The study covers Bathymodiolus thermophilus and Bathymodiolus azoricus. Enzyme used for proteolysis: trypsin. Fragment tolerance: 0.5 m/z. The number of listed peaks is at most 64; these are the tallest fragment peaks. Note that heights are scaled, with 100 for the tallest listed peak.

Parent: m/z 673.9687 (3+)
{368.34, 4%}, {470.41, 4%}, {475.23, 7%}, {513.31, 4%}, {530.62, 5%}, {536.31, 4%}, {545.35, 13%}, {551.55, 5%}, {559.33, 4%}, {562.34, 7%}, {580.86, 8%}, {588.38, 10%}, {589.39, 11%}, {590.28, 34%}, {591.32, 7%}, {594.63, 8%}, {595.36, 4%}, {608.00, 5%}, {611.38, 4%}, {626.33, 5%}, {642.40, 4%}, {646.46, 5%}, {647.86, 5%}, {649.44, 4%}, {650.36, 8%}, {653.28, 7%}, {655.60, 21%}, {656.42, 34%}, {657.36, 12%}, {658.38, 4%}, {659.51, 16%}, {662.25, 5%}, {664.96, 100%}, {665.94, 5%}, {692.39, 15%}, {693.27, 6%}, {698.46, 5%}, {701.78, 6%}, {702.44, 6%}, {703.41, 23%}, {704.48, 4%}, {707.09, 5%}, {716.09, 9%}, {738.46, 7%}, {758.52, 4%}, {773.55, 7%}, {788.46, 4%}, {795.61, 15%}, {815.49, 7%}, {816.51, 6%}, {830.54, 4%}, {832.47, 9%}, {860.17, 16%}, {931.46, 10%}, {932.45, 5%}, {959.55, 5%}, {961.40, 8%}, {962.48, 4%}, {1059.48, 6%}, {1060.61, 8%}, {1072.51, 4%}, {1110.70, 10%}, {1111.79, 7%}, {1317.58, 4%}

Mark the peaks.
y4 475.23
b5 or y9(2+) 545.35
y10(2+) 580.86
y5 590.28
y5 isotope 591.32
b12(2+) 659.51
y12(2+) 664.96
b6 692.39
b6 isotope 693.27
y6 703.41
y6 isotope 704.48
b13(2+) 716.09
y13(2+) 738.46
b14(2+) 773.55
y14(2+) 795.61
y7 832.47
y15(2+) 860.17
b9 931.46
b9 isotope 932.45
y8 961.40
y8 isotope 962.48
b10 1059.48
b12 1317.58

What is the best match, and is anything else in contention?
1) STIENM[Oxidation]PAAQEEIDDANR - 99%